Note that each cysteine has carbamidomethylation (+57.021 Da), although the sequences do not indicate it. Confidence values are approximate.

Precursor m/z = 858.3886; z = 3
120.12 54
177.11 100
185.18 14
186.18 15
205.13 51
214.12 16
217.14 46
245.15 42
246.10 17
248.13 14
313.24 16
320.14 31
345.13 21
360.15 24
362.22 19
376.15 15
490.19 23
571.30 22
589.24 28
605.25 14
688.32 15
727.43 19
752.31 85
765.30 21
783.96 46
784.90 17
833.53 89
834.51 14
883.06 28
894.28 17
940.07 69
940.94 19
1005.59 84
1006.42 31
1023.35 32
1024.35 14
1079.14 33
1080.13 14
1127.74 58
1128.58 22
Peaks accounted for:
248.13 y2 +TK
362.22 y3 +N
605.25 y5 +KD
765.30 y6 +C
894.28 y7 +E
1023.35 y8 +E
727.43 y12 2+
783.96 y13 2+ +L
833.53 y14 2+ +V
883.06 y15 2+ +V
589.24 y15 3+
940.07 y16 2+ +N
1005.59 y17 2+ +M
1079.14 y18 2+ +F
1127.74 y19 2+ +P
752.31 y19 3+
205.13 b2 +GF
320.14 b3 +D
345.13 y3-NH3
177.11 a2
120.12 imm. F
1024.35 y8 iso1
Best match: GFDPFMNVVLDDTVEECKDNTK [0.99]
Mods: only the fixed ones | Backbone bonds with an ion: 15 of 21 | From protein: Probable small nuclear ribonucleoprotein G (SNRPG, Q9VXE0) | Location: 33-54 | Taxon: Drosophila melanogaster | Neutral mass: 2572.144 Da | Order not shown by the fragments: G1-F2, D11-V14, K18-D19, T21-K22

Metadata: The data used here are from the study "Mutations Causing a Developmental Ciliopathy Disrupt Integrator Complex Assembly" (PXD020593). The study's record names Drosophila melanogaster and Homo sapiens. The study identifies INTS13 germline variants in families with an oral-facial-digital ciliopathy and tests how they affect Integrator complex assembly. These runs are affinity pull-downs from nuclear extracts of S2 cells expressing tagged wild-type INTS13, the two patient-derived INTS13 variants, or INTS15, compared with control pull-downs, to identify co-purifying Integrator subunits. Digestion was done with trypsin. Instrument: Orbitrap Fusion. MS2 resolution: low (0.5 m/z tolerance).